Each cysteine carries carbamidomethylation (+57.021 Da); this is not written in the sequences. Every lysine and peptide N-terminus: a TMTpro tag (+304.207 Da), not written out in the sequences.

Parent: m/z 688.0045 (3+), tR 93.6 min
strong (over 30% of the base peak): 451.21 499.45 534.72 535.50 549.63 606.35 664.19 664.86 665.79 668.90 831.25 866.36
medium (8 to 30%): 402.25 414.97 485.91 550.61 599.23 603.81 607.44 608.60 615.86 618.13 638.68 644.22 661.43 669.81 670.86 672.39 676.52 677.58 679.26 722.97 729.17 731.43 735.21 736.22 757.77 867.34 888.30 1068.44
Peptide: TLET[Phospho]PAAQMEGFLNR
Posterior probability: 95%
Monoisotopic mass: 2060.9927 Da
Error: -0.5 ppm
Explained intensity: 38%
Observed mass: 2060.992 Da
Assignments: 402.25 [y3]; 606.35 [y5]; 735.21 [y6]; 866.36 [y7]; 1068.44 [b7]; 534.72 [b7^2]; 599.23 [b8^2]; 664.19 [b9^2]; 729.17 [b10^2]; 757.77 [b11^2]; 831.25 [b12^2]; 731.43 [b4-H3PO4]; 485.91 [b7-H3PO4^2]; 549.63 [b8-H3PO4^2 or y4]; 607.44 [y5+i]; 867.34 [y7+i]

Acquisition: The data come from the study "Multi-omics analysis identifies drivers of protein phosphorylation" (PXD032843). Species: Mus musculus. The sample: strain: Collaborative Cross strains (mixed in multiplex); material: kidney; treatment: fasted 6 hours; extract: Fe-NTA phosphopeptide enrichment; multiplexed samples: male and female mice of 58 Collaborative Cross strains plus pooled reference. Proteolysis: trypsin. MS/MS fragmentation: CID. Expect fragment mass errors of up to 0.5 m/z.